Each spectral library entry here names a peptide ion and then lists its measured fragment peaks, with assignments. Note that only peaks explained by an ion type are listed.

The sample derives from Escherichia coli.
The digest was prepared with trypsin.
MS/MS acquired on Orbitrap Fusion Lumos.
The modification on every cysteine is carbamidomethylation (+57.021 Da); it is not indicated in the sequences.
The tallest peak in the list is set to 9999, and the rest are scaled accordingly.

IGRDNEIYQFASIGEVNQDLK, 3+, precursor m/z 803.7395
<pre>
260.197	937 (y2)
358.136	983 (internal NQD)
545.270	1634 (b9^2+)
617.325	2396 (y5)
657.331	2054 (a6)
685.327	5024 (b6)
716.392	1698 (y6)
770.416	946 (a7)
798.410	6337 (b7)
902.457	9999 (y8)
933.477	1145 (a8)
961.474	4233 (b8)
1015.542	1691 (y9)
1061.537	1166 (a9)
1089.533	5898 (b9)
1102.572	3784 (y10)
1173.609	1717 (y11)
1208.605	981 (a10)
1236.598	1057 (b10)
1320.678	1232 (y12)
1376.657	1642 (b12-H2O)
</pre>
Chance of being right: 99%

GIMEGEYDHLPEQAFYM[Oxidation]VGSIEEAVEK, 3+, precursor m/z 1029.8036
<pre>
171.113	1251 (b2)
219.116	742 (internal M[Oxidation]V-CO)
227.102	772 (internal PE)
247.110	708 (internal M[Oxidation]V)
258.145	2375 (y2-H2O)
261.090	2595 (internal ME)
276.155	1981 (y2)
302.153	937 (b3)
311.106	2193 (internal YM[Oxidation])
318.112	709 (internal MEG)
330.129	977 (internal EEA)
355.161	1985 (internal PEQ)
375.224	2081 (y3)
382.176	693 (internal AFY)
416.156	871 (internal YDH)
426.198	1105 (internal PEQA)
446.260	3132 (y4)
458.174	729 (internal FYM[Oxidation])
529.241	868 (internal YDHL)
575.304	2602 (y5)
686.335	1909 (y6-H2O)
704.346	2925 (y6)
750.327	797 (b13^2+)
785.844	1243 (b14^2+)
817.429	1310 (y7)
904.463	2942 (y8)
961.482	9999 (y9)
1004.412	801 (a9)
1032.408	2600 (b9)
1060.552	5297 (y10)
1117.498	1643 (a10)
1143.589	2189 (y11-CH4SO)
1145.491	5317 (b10)
1207.587	2173 (y11)
1306.649	1562 (y12-CH4SO)
1370.647	1622 (y12)
1371.586	1146 (b12)
1453.721	692 (y13-CH4SO)
1499.646	1289 (b13)
1570.685	1797 (b14)
1717.750	1376 (b15)
</pre>
Chance of being right: 99%